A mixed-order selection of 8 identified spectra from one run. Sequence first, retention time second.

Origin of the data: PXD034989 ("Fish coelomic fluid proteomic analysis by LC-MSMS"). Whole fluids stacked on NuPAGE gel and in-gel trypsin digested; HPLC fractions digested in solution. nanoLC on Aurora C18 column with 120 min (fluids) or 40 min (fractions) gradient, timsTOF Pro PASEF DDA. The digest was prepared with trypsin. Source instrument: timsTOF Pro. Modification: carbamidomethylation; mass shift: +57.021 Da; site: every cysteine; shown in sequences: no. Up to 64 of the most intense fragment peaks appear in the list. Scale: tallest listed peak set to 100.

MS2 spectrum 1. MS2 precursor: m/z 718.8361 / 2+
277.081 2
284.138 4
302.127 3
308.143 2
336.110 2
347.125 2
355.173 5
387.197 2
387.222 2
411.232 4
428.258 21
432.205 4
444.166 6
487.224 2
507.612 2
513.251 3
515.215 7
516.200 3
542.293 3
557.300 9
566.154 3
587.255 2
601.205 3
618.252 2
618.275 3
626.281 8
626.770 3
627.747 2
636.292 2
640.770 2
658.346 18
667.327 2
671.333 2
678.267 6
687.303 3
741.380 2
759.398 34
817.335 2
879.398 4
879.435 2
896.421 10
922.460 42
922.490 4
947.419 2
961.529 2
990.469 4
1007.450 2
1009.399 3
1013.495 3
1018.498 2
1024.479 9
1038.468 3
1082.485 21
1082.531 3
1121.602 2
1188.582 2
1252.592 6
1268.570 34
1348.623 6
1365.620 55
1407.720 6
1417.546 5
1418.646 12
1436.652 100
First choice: APWCYTTEPGVR
Assignment confidence: 99%
Close rivals: none in contention
Peak labels:
277.081 2 ?
284.138 4 int. PW
302.127 3 ?
308.143 2 ?
336.110 2 ?
347.125 2 ?
355.173 5 b3
387.197 2 ?
387.222 2 ?
411.232 4 y4-NH3
428.258 21 y4
432.205 4 ?
444.166 6 int. PWC
487.224 2 ?
507.612 2 ?
513.251 3 ?
515.215 7 ?
516.200 3 ?
542.293 3 ?
557.300 9 y5
566.154 3 ?
587.255 2 ?
601.205 3 ?
618.252 2 ?
618.275 3 ?
626.281 8 y10-NH3^2+
626.770 3 ?
627.747 2 ?
636.292 2 ?
640.770 2 ?
658.346 18 y6
667.327 2 ?
671.333 2 ?
678.267 6 b5
687.303 3 ?
741.380 2 y7-H2O
759.398 34 y7
817.335 2 ?
879.398 4 ?
879.435 2 ?
896.421 10 ?
922.460 42 y8
922.490 4 ?
947.419 2 ?
961.529 2 ?
990.469 4 ?
1007.450 2 ?
1009.399 3 b8
1013.495 3 ?
1018.498 2 ?
1024.479 9 ?
1038.468 3 ?
1082.485 21 y9
1082.531 3 ?
1121.602 2 ?
1188.582 2 ?
1252.592 6 ?
1268.570 34 y10
1348.623 6 ?
1365.620 55 y11
1407.720 6 ?
1417.546 5 ?
1418.646 12 ?
1436.652 100 precursor
Elution time: 45.3 minutes

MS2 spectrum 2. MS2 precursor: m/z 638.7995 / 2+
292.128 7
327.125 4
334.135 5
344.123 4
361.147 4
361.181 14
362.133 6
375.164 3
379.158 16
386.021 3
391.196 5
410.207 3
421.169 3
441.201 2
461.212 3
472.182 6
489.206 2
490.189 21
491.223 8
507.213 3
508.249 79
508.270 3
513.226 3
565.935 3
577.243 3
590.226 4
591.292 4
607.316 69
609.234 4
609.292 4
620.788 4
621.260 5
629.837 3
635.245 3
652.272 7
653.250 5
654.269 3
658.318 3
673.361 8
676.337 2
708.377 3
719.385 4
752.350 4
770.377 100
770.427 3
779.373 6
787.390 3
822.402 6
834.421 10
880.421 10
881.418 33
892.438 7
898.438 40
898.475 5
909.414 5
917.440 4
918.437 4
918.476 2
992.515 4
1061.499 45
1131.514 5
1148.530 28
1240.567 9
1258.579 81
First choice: QSYQYVFGER
Assignment confidence: 99%
Close rivals: none in contention
Peak labels:
292.128 7 int. YQ
327.125 4 ?
334.135 5 int. FGE
344.123 4 ?
361.147 4 b3-H2O
361.181 14 y3
362.133 6 b3-NH3
375.164 3 ?
379.158 16 b3
386.021 3 ?
391.196 5 int. QYV
410.207 3 int. YVF
421.169 3 ?
441.201 2 ?
461.212 3 ?
472.182 6 ?
489.206 2 b4-H2O
490.189 21 b4-NH3
491.223 8 y4-NH3
507.213 3 b4
508.249 79 y4
508.270 3 ?
513.226 3 ?
565.935 3 ?
577.243 3 ?
590.226 4 ?
591.292 4 ?
607.316 69 y5
609.234 4 ?
609.292 4 ?
620.788 4 ?
621.260 5 ?
629.837 3 ?
635.245 3 ?
652.272 7 b5-H2O
653.250 5 b5-NH3
654.269 3 ?
658.318 3 ?
673.361 8 ?
676.337 2 ?
708.377 3 ?
719.385 4 ?
752.350 4 ?
770.377 100 y6
770.427 3 ?
779.373 6 ?
787.390 3 ?
822.402 6 ?
834.421 10 ?
880.421 10 y7-H2O
881.418 33 y7-NH3
892.438 7 ?
898.438 40 y7
898.475 5 ?
909.414 5 ?
917.440 4 ?
918.437 4 ?
918.476 2 ?
992.515 4 ?
1061.499 45 y8
1131.514 5 y9-NH3
1148.530 28 y9
1240.567 9 ?
1258.579 81 ?
Elution time: 41.9 minutes

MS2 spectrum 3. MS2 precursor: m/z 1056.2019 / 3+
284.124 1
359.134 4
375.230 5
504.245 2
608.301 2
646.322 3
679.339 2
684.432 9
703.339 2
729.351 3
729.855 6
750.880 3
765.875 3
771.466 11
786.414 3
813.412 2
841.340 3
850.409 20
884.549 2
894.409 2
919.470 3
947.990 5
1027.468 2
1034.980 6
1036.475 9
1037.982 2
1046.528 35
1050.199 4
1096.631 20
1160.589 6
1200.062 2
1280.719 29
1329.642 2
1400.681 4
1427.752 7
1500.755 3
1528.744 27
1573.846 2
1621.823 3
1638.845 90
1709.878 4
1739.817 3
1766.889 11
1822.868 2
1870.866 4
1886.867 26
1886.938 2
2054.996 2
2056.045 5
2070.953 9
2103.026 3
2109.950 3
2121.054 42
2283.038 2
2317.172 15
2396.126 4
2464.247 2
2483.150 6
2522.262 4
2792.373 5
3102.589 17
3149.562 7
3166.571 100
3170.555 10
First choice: KEVM(+15.99)AAGFPVPEGAGAPNM(+15.99)PSPDISPLVTVR
Assignment confidence: 99%
Close rivals: none in contention
Peak labels:
284.124 1 int. PEG
359.134 4 int. PNM(+15.99)
375.230 5 y3
504.245 2 b4
608.301 2 ?
646.322 3 b6
679.339 2 ?
684.432 9 y6
703.339 2 b7
729.351 3 b15^2+
729.855 6 ?
750.880 3 ?
765.875 3 ?
771.466 11 y7
786.414 3 b8-CH4SO
813.412 2 b17^2+
841.340 3 ?
850.409 20 b8
884.549 2 y8
894.409 2 ?
919.470 3 y18^2+
947.990 5 y19^2+
1027.468 2 b21-NH3^2+
1034.980 6 ?
1036.475 9 ?
1037.982 2 ?
1046.528 35 b10
1050.199 4 precursor-H2O^3+
1096.631 20 y10
1160.589 6 ?
1200.062 2 ?
1280.719 29 y12
1329.642 2 b13
1400.681 4 b14
1427.752 7 y13
1500.755 3 ?
1528.744 27 b16
1573.846 2 ?
1621.823 3 y15-NH3
1638.845 90 y15
1709.878 4 y16
1739.817 3 b18
1766.889 11 y17
1822.868 2 b19-CH4SO
1870.866 4 ?
1886.867 26 b19
1886.938 2 ?
2054.996 2 ?
2056.045 5 ?
2070.953 9 b21
2103.026 3 y21-H2O
2109.950 3 ?
2121.054 42 y21
2283.038 2 b23
2317.172 15 y23
2396.126 4 b24
2464.247 2 y24
2483.150 6 b25
2522.262 4 ?
2792.373 5 b28
3102.589 17 ?
3149.562 7 ?
3166.571 100 precursor
3170.555 10 ?
Elution time: 74.9 minutes

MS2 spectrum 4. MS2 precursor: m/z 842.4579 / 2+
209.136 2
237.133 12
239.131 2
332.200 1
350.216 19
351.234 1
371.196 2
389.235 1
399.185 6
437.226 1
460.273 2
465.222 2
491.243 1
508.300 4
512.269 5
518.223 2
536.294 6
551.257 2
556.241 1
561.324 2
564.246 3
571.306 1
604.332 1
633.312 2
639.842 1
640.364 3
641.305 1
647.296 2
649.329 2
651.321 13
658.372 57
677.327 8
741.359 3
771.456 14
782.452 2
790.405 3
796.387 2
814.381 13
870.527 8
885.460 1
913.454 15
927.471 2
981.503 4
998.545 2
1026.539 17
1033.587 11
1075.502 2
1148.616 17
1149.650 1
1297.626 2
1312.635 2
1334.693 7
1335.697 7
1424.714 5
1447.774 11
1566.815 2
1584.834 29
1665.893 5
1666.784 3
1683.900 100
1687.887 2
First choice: VHLWDYVIPTAEIK
Assignment confidence: 99%
Close rivals: none in contention
Peak labels:
209.136 2 a2
237.133 12 b2
239.131 2 ?
332.200 1 ?
350.216 19 b3
351.234 1 ?
371.196 2 ?
389.235 1 y3
399.185 6 int. PTAE
437.226 1 int. HLW
460.273 2 y4
465.222 2 ?
491.243 1 int. DYVI
508.300 4 a4
512.269 5 int. PTAEI
518.223 2 ?
536.294 6 b4
551.257 2 ?
556.241 1 ?
561.324 2 y5
564.246 3 int. WDYV
571.306 1 ?
604.332 1 ?
633.312 2 b5-H2O
639.842 1 ?
640.364 3 y6-H2O
641.305 1 ?
647.296 2 ?
649.329 2 ?
651.321 13 b5
658.372 57 y6
677.327 8 ?
741.359 3 ?
771.456 14 y7
782.452 2 ?
790.405 3 ?
796.387 2 ?
814.381 13 b6
870.527 8 y8
885.460 1 a7
913.454 15 b7
927.471 2 ?
981.503 4 ?
998.545 2 a8
1026.539 17 b8
1033.587 11 y9
1075.502 2 ?
1148.616 17 y10
1149.650 1 ?
1297.626 2 ?
1312.635 2 ?
1334.693 7 y11
1335.697 7 y11 isotope
1424.714 5 b12
1447.774 11 y12
1566.815 2 y13-H2O
1584.834 29 y13
1665.893 5 ?
1666.784 3 ?
1683.900 100 precursor
1687.887 2 ?
Elution time: 78.8 minutes

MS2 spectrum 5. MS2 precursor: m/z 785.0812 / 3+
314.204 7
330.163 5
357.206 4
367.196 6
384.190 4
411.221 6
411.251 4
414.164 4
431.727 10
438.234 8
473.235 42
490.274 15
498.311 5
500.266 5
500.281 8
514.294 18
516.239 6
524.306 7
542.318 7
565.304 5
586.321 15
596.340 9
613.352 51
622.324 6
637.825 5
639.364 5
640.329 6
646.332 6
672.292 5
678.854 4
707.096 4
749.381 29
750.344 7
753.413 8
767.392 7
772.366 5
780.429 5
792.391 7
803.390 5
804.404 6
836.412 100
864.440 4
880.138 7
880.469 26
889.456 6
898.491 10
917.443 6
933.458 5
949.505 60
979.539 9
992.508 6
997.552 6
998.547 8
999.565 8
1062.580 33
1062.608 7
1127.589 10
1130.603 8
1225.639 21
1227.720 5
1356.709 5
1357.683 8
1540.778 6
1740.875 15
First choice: LVESLAPSTVMYLLSYIYYK
Assignment confidence: 99%
Close rivals: none in contention
Peak labels:
314.204 7 a3
330.163 5 int. ESL
357.206 4 ?
367.196 6 ?
384.190 4 ?
411.221 6 b4-H2O
411.251 4 ?
414.164 4 ?
431.727 10 ?
438.234 8 ?
473.235 42 y3
490.274 15 ?
498.311 5 ?
500.266 5 ?
500.281 8 ?
514.294 18 ?
516.239 6 ?
524.306 7 b5-H2O
542.318 7 b5
565.304 5 ?
586.321 15 y4
596.340 9 ?
613.352 51 b6
622.324 6 ?
637.825 5 ?
639.364 5 ?
640.329 6 ?
646.332 6 ?
672.292 5 ?
678.854 4 y10^2+
707.096 4 ?
749.381 29 y5
750.344 7 ?
753.413 8 ?
767.392 7 ?
772.366 5 ?
780.429 5 ?
792.391 7 ?
803.390 5 ?
804.404 6 ?
836.412 100 y6
864.440 4 ?
880.138 7 ?
880.469 26 b9-H2O
889.456 6 ?
898.491 10 b9
917.443 6 ?
933.458 5 ?
949.505 60 y7
979.539 9 b10-H2O
992.508 6 ?
997.552 6 b10
998.547 8 ?
999.565 8 ?
1062.580 33 y8
1062.608 7 ?
1127.589 10 ?
1130.603 8 ?
1225.639 21 y9
1227.720 5 ?
1356.709 5 y10
1357.683 8 ?
1540.778 6 ?
1740.875 15 y14
Elution time: 101.6 minutes

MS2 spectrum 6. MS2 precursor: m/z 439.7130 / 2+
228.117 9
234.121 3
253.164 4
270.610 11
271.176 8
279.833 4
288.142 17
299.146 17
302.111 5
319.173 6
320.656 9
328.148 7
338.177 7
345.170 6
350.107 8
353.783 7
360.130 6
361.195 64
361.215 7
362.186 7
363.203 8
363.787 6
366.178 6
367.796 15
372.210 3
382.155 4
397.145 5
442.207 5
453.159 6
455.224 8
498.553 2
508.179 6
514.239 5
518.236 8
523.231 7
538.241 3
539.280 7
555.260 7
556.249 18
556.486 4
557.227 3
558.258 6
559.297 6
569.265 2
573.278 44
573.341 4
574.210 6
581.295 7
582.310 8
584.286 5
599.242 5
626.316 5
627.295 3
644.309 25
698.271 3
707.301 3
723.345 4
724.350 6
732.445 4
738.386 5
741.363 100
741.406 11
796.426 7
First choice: HPAPDWR
Assignment confidence: 90%
Close rivals: none in contention
Peak labels:
228.117 9 ?
234.121 3 ?
253.164 4 ?
270.610 11 ?
271.176 8 ?
279.833 4 ?
288.142 17 b3-H2O
299.146 17 ?
302.111 5 int. DW
319.173 6 ?
320.656 9 ?
328.148 7 ?
338.177 7 ?
345.170 6 ?
350.107 8 ?
353.783 7 ?
360.130 6 ?
361.195 64 y2
361.215 7 ?
362.186 7 y6-H2O^2+
363.203 8 ?
363.787 6 ?
366.178 6 ?
367.796 15 ?
372.210 3 ?
382.155 4 ?
397.145 5 ?
442.207 5 ?
453.159 6 ?
455.224 8 ?
498.553 2 ?
508.179 6 ?
514.239 5 ?
518.236 8 b5
523.231 7 ?
538.241 3 ?
539.280 7 ?
555.260 7 y4-H2O
556.249 18 y4-NH3
556.486 4 ?
557.227 3 ?
558.258 6 ?
559.297 6 ?
569.265 2 ?
573.278 44 y4
573.341 4 ?
574.210 6 ?
581.295 7 ?
582.310 8 ?
584.286 5 ?
599.242 5 ?
626.316 5 ?
627.295 3 y5-NH3
644.309 25 y5
698.271 3 ?
707.301 3 ?
723.345 4 y6-H2O
724.350 6 y6-NH3
732.445 4 ?
738.386 5 ?
741.363 100 y6
741.406 11 ?
796.426 7 ?
Elution time: 2.0 minutes

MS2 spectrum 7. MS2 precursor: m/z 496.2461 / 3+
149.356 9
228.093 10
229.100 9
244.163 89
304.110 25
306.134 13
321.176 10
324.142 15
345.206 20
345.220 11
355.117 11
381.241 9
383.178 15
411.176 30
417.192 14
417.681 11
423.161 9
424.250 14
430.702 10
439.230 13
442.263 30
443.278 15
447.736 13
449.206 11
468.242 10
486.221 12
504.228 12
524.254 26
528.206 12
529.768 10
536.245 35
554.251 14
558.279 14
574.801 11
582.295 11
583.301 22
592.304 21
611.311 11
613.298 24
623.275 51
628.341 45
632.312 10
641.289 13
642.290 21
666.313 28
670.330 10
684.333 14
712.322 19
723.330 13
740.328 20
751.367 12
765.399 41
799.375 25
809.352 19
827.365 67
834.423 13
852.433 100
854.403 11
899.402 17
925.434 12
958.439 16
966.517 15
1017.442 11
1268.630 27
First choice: FASSELSHWPTPK
Assignment confidence: 99%
Close rivals: none in contention
Peak labels:
149.356 9 ?
228.093 10 ?
229.100 9 ?
244.163 89 y2
304.110 25 int. SSE
306.134 13 ?
321.176 10 ?
324.142 15 ?
345.206 20 y3
345.220 11 ?
355.117 11 ?
381.241 9 ?
383.178 15 ?
411.176 30 int. SHW
417.192 14 int. SSEL
417.681 11 ?
423.161 9 ?
424.250 14 y4-H2O
430.702 10 ?
439.230 13 ?
442.263 30 y4
443.278 15 ?
447.736 13 ?
449.206 11 ?
468.242 10 ?
486.221 12 ?
504.228 12 ?
524.254 26 int. LSHW
528.206 12 ?
529.768 10 ?
536.245 35 ?
554.251 14 ?
558.279 14 ?
574.801 11 ?
582.295 11 y10-H2O^2+
583.301 22 ?
592.304 21 ?
611.311 11 y5-NH3
613.298 24 ?
623.275 51 ?
628.341 45 y5
632.312 10 ?
641.289 13 ?
642.290 21 ?
666.313 28 ?
670.330 10 y12^2+
684.333 14 ?
712.322 19 ?
723.330 13 ?
740.328 20 ?
751.367 12 ?
765.399 41 y6
799.375 25 ?
809.352 19 ?
827.365 67 ?
834.423 13 y7-H2O
852.433 100 y7
854.403 11 ?
899.402 17 ?
925.434 12 ?
958.439 16 ?
966.517 15 ?
1017.442 11 ?
1268.630 27 y11
Elution time: 46.5 minutes

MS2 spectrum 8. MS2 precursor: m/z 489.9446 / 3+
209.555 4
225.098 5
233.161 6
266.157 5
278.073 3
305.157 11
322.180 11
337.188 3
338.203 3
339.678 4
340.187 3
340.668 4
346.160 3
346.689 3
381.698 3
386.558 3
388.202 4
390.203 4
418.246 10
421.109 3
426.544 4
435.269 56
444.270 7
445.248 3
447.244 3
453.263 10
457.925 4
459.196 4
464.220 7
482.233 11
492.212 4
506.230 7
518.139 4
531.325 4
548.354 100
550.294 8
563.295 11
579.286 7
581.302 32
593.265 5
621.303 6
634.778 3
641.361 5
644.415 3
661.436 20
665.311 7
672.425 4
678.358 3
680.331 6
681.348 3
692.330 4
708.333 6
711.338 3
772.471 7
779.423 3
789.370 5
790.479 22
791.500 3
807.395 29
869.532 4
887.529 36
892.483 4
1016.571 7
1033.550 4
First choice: VSHKEPEILIFR
Assignment confidence: 99%
Close rivals: none in contention
Peak labels:
209.555 4 ?
225.098 5 int. SH
233.161 6 ?
266.157 5 int. HK
278.073 3 ?
305.157 11 y2-NH3
322.180 11 ?
337.188 3 ?
338.203 3 ?
339.678 4 b6^2+
340.187 3 int. PEI
340.668 4 ?
346.160 3 ?
346.689 3 ?
381.698 3 ?
386.558 3 ?
388.202 4 ?
390.203 4 ?
418.246 10 y3-NH3
421.109 3 ?
426.544 4 ?
435.269 56 y3
444.270 7 y7^2+
445.248 3 ?
447.244 3 ?
453.263 10 ?
457.925 4 ?
459.196 4 ?
464.220 7 ?
482.233 11 int. SHKE
492.212 4 ?
506.230 7 ?
518.139 4 ?
531.325 4 y4-NH3
548.354 100 y4
550.294 8 ?
563.295 11 b5-H2O
579.286 7 ?
581.302 32 b5
593.265 5 ?
621.303 6 ?
634.778 3 ?
641.361 5 y10^2+
644.415 3 y5-NH3
661.436 20 y5
665.311 7 ?
672.425 4 ?
678.358 3 b6
680.331 6 ?
681.348 3 ?
692.330 4 ?
708.333 6 ?
711.338 3 ?
772.471 7 y6-H2O
779.423 3 ?
789.370 5 ?
790.479 22 y6
791.500 3 ?
807.395 29 b7
869.532 4 ?
887.529 36 y7
892.483 4 ?
1016.571 7 y8
1033.550 4 ?
Elution time: 42.4 minutes